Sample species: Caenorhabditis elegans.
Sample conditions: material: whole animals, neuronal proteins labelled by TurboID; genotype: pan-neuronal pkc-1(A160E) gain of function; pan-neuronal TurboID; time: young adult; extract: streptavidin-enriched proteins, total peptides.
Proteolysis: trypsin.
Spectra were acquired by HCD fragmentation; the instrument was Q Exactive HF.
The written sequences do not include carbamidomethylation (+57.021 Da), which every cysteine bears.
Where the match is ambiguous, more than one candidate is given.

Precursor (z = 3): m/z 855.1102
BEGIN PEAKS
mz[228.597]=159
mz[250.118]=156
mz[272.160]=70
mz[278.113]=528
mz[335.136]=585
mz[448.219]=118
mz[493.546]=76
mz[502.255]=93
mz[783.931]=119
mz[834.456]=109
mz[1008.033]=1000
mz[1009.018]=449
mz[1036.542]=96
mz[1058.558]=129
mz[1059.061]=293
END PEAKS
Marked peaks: a2 250.118 | GLT internal 272.160 | b2 278.113 | b3 335.136 | b4 448.219 | y14++ 783.931 | y15++ 834.456 | y18++ 1008.033 | y19++ 1058.558 | y19++ M+1 1059.061
What it could be:
  NYGLTPSYTPPQLTAESRPITTR, probability 90%
Theoretical neutral mass: 2562.3078 Da
Backbone bonds with an ion: 6 of 22
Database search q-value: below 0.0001
Taxon: Caenorhabditis elegans